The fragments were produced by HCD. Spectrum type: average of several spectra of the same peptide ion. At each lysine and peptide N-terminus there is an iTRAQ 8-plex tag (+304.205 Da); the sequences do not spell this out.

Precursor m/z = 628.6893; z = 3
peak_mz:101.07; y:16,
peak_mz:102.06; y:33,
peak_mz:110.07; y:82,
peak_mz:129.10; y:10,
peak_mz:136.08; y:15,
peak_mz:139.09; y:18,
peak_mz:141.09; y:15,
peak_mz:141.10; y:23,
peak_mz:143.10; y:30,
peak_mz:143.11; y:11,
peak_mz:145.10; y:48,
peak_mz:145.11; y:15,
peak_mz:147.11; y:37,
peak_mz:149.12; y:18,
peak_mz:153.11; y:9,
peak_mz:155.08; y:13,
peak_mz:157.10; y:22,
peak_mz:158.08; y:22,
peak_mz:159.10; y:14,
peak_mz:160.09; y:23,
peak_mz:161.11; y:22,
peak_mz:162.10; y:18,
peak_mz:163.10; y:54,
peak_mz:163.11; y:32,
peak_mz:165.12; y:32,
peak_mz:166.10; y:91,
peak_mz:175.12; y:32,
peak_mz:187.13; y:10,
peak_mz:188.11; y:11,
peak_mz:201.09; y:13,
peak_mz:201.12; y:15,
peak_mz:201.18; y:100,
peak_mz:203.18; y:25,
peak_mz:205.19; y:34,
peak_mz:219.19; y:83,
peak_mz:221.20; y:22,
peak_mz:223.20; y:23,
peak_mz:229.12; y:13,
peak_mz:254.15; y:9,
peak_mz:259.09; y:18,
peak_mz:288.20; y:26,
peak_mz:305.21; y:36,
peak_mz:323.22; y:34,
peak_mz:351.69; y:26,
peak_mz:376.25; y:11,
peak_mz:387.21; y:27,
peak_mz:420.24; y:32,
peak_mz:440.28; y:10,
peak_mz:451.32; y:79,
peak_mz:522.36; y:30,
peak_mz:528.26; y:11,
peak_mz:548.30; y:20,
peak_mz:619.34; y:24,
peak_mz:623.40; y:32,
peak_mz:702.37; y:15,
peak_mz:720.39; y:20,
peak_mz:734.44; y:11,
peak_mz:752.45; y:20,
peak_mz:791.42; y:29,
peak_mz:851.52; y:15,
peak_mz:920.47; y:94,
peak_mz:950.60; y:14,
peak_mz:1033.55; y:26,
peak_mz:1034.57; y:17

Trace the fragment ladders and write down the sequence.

The precursor at m/z 628.6893 with charge 3+ has a neutral mass of 1883.046 Da.

y ions, from the C-terminus, starting at water plus a proton (19.018):
y1 451.32: +432.30 = K(+304.21)
y2 522.36: +71.04 = A
y3 623.40: +101.04 = T
y4 752.45: +129.05 = E
y5 851.52: +99.07 = V
Final y -> MH+: 1032.53 = an open gap

b ladder, read from the N-terminal end, beginning with a proton (1.007):
b1 420.24: +419.23 = D with the terminal +304.21
b2 548.30: +128.06 = Q
b3 619.34: +71.04 = A
b4 720.39: +101.05 = T
b5 791.42: +71.03 = A
b6 920.47: +129.05 = E
b7 1033.55: +113.08 = L/I

The peptide DQATAEIVETAK is the match, with a theoretical mass of 1883.046 Da. Telling L from I takes more than these masses.

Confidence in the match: 0.99
Marked peaks: 451.32 [y1], 522.36 [y2], 623.40 [y3], 752.45 [y4], 851.52 [y5], 420.24 [b1], 548.30 [b2], 619.34 [b3], 720.39 [b4], 791.42 [b5], 920.47 [b6], 1033.55 [b7], 734.44 [y4-H2O], 702.37 [b4-H2O], 101.07 [immonium Q], 102.06 [immonium E], 305.21 [cleaved tag], 1034.57 [b7 M+1]